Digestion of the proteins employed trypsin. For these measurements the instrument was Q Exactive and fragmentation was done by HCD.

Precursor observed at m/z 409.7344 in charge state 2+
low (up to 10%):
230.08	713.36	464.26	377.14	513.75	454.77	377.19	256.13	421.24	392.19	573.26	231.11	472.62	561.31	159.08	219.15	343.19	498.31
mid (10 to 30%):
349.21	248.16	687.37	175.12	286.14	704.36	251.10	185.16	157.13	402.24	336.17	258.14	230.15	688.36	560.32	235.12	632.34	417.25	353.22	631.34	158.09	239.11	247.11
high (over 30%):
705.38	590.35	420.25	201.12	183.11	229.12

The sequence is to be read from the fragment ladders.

With m/z 409.7344 and charge 2+, the precursor has a neutral mass of 817.454 Da.

From the C-terminus, the y series, with water plus one proton (19.018) as its origin:
y2 248.16: +229.14 = a gap that fits K + T (order open)
y3 349.21: +101.05 = T
y4 420.25: +71.04 = A
y6 590.35: +170.10 = a gap that fits A + V, or G + L/I (order open)
y7 705.38: +115.03 = D
The whole peptide (MH+) lies 113.08 above the last y ion, matching L/I

The b series is read from the N-terminus and starts from a proton (1.007):
b2 229.12: +228.11 = a gap that fits D + L/I, or E + V, or M + P (order open)
b3 286.14: +57.02 = G

Given the precursor mass, the b ion at 286.14 and the y ion at 420.25 break bonds that are 113.08 apart: L/I

Putting the steps together: LDGLAT<gap 229.14>. This is not a full sequence. L is written for L/I.

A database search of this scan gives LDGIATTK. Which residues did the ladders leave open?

TK accounts for the 229.14 gap (calc. 229.143).
Peptide mass: 817.455 Da (calculated).

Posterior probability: 99%
Labelled peaks:
a2 201.12
b2 229.12
y2-H2O 230.15
y2 248.16
a3 258.14
b3 286.14
internal GIAT 343.19
y3 349.21
y4-H2O 402.24
y4 420.25
y6 590.35
y7-H2O 687.37
y7 705.38